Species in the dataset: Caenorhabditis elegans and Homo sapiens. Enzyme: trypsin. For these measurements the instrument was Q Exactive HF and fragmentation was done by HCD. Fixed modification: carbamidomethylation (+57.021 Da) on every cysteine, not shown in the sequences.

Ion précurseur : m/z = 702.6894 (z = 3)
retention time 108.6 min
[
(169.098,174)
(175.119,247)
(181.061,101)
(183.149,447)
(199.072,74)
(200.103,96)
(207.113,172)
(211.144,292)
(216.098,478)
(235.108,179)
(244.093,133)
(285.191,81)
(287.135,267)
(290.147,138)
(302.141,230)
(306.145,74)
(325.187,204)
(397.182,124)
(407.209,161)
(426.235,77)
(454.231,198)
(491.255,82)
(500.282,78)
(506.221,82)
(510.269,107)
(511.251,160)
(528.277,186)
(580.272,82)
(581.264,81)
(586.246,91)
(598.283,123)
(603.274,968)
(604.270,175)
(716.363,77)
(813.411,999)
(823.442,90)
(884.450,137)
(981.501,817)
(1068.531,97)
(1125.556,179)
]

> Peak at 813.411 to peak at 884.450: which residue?
The two peaks differ by 71.039; this matches alanine (A), residue mass 71.037.

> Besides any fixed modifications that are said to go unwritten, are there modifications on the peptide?
The answer is no.

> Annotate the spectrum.
ion	m/z
y1 +R	175.12
y2 +D	290.15
y4 +SE	506.22
y5 +P	603.27
y5(2+)	302.14
y6 +L	716.36
y7 +P	813.41
y7(2+)	407.21
y8 +A	884.45
y9(2+) +P	491.26
y10 +S	1068.53
b2 +SQ	216.10
b3 +A	287.14
b6 +AGL	528.28
b10	981.50
b12 +GS	1125.56
y5-NH3	586.25
b2-NH3	199.07
b5-H2O	397.18
b6-H2O	510.27
b6-NH3	511.25
a6	500.28
int. PA	169.10
int. LP-CO	183.15
int. QA	200.10
int. LP	211.14
int. NE	244.09
int. PLN	325.19
int. PLNE	454.23
int. PLNEGS	598.28

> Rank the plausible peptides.
SQAAGLPLNEGSPAPLPSEDR (0.99)

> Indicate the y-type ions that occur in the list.
y1, y2, y4, y5, y6, y7, y8, y9 and y10.

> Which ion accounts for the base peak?
That peak, m/z 813.411, is y7: the last 7 residues (PLPSEDR), charge 1+.

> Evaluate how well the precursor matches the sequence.
The error is +3.5 ppm relative to the theoretical m/z of 702.6869.

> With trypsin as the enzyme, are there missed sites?
No.